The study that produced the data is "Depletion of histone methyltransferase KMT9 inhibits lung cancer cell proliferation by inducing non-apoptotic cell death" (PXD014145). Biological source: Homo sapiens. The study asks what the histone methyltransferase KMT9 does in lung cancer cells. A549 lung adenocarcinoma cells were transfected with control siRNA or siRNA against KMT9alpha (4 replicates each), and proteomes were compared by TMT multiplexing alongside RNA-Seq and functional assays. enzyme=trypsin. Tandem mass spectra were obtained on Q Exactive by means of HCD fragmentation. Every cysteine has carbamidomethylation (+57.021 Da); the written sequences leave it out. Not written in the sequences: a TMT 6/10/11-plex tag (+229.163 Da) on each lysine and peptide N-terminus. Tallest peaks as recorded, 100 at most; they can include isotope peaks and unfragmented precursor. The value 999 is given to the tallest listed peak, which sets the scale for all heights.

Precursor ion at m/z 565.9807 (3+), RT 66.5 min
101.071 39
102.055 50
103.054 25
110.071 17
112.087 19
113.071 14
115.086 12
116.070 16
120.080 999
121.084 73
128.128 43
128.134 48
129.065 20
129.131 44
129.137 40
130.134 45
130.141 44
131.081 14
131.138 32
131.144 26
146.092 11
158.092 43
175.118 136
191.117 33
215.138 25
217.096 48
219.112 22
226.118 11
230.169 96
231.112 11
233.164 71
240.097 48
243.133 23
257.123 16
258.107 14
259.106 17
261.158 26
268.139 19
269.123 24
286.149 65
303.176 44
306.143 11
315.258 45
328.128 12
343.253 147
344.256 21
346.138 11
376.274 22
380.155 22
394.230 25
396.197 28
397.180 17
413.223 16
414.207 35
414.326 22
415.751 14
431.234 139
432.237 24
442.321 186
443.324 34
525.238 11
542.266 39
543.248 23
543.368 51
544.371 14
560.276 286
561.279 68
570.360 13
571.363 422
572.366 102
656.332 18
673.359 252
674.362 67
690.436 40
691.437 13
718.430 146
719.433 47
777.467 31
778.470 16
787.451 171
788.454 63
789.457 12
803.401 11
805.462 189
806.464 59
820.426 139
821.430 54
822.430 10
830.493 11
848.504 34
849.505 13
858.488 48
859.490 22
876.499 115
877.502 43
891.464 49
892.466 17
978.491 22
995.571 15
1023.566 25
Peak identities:
175.118: y1
303.176: y2
431.234: y3
560.276: y4
673.359: y5
820.426: y6
891.464: y7
978.491: y8
343.253: b1
442.321: b2
571.363: b3
718.430: b4
805.462: b5
876.499: b6
1023.566: b7
158.092: y1-NH3
286.149: y2-NH3
413.223: y3-H2O
414.207: y3-NH3
542.266: y4-H2O
543.248: y4-NH3
656.332: y5-NH3
803.401: y6-NH3
787.451: b5-H2O
858.488: b6-H2O
315.258: a1
414.326: a2
543.368: a3
690.436: a4
777.467: a5
848.504: a6
995.571: a7
191.117: internal AF-CO
215.138: internal LE-CO
219.112: internal AF
233.164: internal FL-CO
240.097: internal EQ-H2O
243.133: internal LE
257.123: internal QQ
258.107: internal EQ
261.158: internal FL
306.143: internal FSA
101.071: Q immonium
102.055: E immonium
112.087: R-NH3 immonium
120.080: F immonium
230.169: whole tag
128.128: reporter
128.134: reporter
129.131: reporter
129.137: reporter
130.134: reporter
130.141: reporter
131.138: reporter
131.144: reporter
121.084: F immonium 13C
344.256: b1 13C
432.237: y3 13C
443.324: b2 13C
544.371: a3 13C
561.279: y4 13C
572.366: b3 13C
674.362: y5 13C
691.437: a4 13C
719.433: b4 13C
778.470: a5 13C
788.454: b5-H2O 13C
789.457: b5-H2O 13C2
806.464: b5 13C
821.430: y6 13C
822.430: y6 13C2
849.505: a6 13C
859.490: b6-H2O 13C
877.502: b6 13C
892.466: y7 13C
Putative peptide: LVEFSAFLEQQR (secure)
Modifications: only the fixed ones; Elemental formula: C75[13C]4H123N18[15N]O22; Monoisotopic mass: 1694.9195 Da; Mass error: +0.5 ppm; Explained intensity: 93%; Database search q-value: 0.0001; Protein's organism: Homo sapiens; Residues the ladder does not order: none